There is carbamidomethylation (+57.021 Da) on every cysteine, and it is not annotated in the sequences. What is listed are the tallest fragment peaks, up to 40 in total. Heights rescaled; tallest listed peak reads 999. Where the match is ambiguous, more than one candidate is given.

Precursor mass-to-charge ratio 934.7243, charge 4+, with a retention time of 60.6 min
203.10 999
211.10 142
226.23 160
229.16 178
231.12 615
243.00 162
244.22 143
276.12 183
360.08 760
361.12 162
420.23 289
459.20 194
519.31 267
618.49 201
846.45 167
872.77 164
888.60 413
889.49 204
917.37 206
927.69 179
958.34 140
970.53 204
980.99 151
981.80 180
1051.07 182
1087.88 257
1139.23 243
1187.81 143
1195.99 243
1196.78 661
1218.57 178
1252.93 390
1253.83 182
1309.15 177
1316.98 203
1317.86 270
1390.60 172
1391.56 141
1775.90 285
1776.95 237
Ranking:
1. MVEVQNQQFQINSNDGKPLFTVDEKEVVVGTDK (confidence 0.99)
Mods: none
Mass error: +5.9 ppm
Protein: Gamma-sarcoglycan (SGCG, Q13326)
Taxon: Homo sapiens
Ions assigned: 420.23 is y4, 211.10 is y4++, 519.31 is y5, 618.49 is y6, 846.45 is y8, 1218.57 is y11, 1317.86 is y12, 888.60 is y16++, 1139.23 is y21++, 1195.99 is y22++, 1252.93 is y23++, 1390.60 is y25++, 231.12 is b2, 360.08 is b3, 459.20 is b4, 917.37 is b16++, 203.10 is a2, 980.99 is b17++ or y18++, 1316.98 is y24++ or b23++, 1775.90 is b15 or y16, 361.12 is b3 iso1

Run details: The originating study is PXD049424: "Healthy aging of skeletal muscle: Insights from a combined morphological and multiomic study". Sampled organism(s): Homo sapiens. Sample details: material: skeletal muscle biopsy; clinical group: healthy (no neuromuscular disorder); extract: whole tissue protein lysate, tryptic digest. Proteolysis was carried out with trypsin. Acquisition details: instrument Orbitrap Fusion Lumos, fragmentation HCD. Fragment tolerance: 0.5 m/z.